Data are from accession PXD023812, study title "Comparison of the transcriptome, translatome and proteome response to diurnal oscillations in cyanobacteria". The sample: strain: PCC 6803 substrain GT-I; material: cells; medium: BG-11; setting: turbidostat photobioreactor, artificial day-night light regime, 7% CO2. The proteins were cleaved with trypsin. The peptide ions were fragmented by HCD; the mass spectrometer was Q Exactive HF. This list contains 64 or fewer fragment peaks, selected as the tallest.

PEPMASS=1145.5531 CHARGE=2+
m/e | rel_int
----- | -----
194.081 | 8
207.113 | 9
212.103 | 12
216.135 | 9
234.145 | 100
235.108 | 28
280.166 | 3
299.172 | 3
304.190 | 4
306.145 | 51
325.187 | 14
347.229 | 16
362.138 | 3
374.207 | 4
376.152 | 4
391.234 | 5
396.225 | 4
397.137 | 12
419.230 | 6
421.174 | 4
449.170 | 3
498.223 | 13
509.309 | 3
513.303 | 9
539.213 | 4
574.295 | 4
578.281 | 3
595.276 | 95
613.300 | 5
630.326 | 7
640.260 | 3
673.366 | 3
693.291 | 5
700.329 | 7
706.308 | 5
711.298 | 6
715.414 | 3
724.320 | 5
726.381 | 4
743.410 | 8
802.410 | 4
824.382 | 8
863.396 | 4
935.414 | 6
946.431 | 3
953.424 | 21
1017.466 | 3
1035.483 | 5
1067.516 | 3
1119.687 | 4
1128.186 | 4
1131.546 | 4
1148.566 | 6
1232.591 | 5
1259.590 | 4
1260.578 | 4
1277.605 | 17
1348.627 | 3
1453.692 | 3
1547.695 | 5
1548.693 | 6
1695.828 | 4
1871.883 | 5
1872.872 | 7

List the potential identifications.
#1 AYALPNLPYDYTALEPC(triox)ISK, 90%

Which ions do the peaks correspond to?
234.145,y2
595.276,y5
306.145,b3
235.108,b2
347.229,y3
325.187,internal LPN
498.223,y4
212.103,internal PN
216.135,y2-H2O
207.113,a2
743.410,b7
700.329,internal PNLPYD
630.326,b6
1872.872,y16 M+1
1548.693,y13 M+1
419.230,b4
711.298,internal PYDYTA
1547.695,y13
391.234,a4
1871.883,y16
706.308,y6-H2O
613.300,b6-NH3
724.320,y6
726.381,b7-NH3
374.207,internal LPY
396.225,internal ALPN
376.152,internal PYD
539.213,internal PYDY
1695.828,b15
715.414,a7
449.170,internal PC(triox)IS
1453.692,b13
362.138,internal PC(triox)I
640.260,internal PYDYT

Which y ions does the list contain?
y2, y3, y4, y5, y6, y13 and y16.

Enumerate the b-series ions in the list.
b2, b3, b4, b6, b7, b13 and b15.

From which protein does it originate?
Superoxide dismutase [Fe] (sodB, P77968), residues 2 to 21.